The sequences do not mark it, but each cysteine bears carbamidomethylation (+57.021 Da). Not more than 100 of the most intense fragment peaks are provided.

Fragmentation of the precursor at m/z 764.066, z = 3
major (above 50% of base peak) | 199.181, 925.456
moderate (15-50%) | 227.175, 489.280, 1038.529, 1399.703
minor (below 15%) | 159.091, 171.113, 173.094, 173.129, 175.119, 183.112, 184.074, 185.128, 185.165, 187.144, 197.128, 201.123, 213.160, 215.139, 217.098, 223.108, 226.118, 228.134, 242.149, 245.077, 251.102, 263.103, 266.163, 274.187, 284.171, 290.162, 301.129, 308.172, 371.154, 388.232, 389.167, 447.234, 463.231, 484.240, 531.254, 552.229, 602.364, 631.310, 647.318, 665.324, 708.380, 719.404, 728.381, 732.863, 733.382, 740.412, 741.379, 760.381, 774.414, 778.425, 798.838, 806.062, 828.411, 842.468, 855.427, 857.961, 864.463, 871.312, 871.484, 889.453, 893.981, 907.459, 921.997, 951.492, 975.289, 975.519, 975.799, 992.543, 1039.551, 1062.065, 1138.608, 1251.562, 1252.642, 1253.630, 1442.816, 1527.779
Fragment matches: y2 (284.171) | y3 (447.234) | y6 (828.411) | y7 (925.456) | y7++ (463.231) | y8 (1038.529) | y11 (1399.703) | y15++ (907.459) | b2 (227.175) | b11 (1252.642) | b7-H2O (760.381) | a2 (199.181) | internal TA (173.094) | internal AI (185.128) | internal VL-CO (185.165) | internal VL (213.160) | internal YS-CO (223.108) | internal YS (251.102) | internal FD (263.103) | internal YH (301.129) | internal SETA (389.167)
Rank 1: LIYSETAIFDVLPSFFYHK (prob. 0.99)
Chemical formula: C113H160N22O29
Calculated monoisotopic mass: 2289.1722 Da
Share of listed intensity explained: 52%
Neutral mass: 2289.176 Da
Residues the ladder does not order: Y3-S4, E5-I8, F9-V11, S14-F16, H18-K19

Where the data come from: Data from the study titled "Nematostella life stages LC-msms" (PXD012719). The biological material was derived from Nematostella vectensis. Cleavage enzyme: trypsin. Instrument = Q Exactive. Fragment peaks have been charge-reduced to 1+ wherever their charge could be determined.